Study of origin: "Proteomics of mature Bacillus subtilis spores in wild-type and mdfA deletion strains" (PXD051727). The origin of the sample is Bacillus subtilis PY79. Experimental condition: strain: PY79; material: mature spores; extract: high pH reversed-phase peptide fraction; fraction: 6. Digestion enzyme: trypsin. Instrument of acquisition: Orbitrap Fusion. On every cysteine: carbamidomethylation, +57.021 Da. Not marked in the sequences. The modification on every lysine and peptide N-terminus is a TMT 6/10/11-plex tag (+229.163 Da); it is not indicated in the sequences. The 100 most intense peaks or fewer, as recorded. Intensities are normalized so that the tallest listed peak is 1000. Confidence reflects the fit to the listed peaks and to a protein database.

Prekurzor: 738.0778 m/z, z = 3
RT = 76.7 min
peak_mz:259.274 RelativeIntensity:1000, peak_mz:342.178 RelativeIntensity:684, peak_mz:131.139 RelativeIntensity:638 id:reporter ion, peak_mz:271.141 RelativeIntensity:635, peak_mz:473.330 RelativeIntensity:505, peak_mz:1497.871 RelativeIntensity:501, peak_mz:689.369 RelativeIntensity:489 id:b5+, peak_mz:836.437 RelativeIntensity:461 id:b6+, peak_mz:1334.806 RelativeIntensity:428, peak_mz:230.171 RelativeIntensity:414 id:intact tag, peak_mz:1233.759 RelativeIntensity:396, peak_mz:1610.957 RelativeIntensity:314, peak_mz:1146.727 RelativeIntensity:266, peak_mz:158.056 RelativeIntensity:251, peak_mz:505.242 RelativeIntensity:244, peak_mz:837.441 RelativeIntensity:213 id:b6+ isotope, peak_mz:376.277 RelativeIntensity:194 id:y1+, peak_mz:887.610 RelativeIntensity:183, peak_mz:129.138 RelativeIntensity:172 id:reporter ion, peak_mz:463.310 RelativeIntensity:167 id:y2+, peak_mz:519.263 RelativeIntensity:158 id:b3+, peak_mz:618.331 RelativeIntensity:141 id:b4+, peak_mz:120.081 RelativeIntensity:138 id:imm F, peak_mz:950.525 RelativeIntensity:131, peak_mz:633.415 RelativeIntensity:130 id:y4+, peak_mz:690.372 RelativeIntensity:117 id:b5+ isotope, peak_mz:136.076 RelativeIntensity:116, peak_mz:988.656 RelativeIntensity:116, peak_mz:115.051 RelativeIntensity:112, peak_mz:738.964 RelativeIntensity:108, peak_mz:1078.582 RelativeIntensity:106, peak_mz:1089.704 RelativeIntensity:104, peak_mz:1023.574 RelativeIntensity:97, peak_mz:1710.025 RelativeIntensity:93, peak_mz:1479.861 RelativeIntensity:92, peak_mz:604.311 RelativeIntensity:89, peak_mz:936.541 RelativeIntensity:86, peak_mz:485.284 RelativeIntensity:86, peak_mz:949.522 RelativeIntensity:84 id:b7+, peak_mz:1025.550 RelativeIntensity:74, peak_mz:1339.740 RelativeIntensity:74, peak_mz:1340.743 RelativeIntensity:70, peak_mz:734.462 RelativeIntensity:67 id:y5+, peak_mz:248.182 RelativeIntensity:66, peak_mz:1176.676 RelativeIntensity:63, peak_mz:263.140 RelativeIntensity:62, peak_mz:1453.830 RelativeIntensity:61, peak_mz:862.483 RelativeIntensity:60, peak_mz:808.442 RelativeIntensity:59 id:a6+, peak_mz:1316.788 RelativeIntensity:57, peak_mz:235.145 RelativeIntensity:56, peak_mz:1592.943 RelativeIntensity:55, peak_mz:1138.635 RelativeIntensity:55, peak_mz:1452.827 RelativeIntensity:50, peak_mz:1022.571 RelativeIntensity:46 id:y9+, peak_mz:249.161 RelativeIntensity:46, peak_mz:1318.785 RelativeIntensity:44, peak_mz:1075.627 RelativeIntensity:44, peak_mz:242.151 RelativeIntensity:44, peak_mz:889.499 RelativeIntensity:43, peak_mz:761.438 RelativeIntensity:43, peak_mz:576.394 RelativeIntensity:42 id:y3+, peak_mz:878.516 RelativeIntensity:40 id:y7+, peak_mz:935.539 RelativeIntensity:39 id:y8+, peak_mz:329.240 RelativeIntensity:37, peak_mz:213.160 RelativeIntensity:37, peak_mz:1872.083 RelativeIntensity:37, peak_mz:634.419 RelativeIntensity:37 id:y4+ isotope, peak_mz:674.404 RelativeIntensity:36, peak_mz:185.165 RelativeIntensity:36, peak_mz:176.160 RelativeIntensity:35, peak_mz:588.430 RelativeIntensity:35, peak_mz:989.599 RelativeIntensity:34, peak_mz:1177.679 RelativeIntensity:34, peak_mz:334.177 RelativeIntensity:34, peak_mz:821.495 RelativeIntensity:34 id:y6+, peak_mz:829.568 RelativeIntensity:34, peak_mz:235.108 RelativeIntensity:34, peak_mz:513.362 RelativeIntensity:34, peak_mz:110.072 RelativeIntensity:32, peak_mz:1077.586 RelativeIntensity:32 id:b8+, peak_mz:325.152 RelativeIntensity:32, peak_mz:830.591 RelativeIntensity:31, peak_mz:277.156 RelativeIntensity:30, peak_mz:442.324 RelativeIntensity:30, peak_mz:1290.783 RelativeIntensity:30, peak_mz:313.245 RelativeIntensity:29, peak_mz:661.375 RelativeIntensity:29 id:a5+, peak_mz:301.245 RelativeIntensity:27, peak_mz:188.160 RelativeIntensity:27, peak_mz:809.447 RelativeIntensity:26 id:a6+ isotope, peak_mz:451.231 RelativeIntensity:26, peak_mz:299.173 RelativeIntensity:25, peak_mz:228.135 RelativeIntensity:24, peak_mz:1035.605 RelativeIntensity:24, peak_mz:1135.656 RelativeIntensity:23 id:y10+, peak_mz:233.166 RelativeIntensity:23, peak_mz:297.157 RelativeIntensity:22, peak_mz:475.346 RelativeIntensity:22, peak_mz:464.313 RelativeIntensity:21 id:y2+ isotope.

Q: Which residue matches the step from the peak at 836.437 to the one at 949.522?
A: Delta = 113.085; match: leucine or isoleucine (L/I) (residue mass 113.084).

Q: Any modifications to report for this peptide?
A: No modifications to list.

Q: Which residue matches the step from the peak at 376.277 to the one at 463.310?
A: The match is serine (S): gap 87.033, residue mass 87.032.

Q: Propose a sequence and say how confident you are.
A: SSDVAFLQLSGGSTGLSK
Reliability: confident

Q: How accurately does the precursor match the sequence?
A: Theory gives m/z 738.0790; the error is then -1.7 ppm.

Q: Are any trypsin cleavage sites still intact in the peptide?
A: None.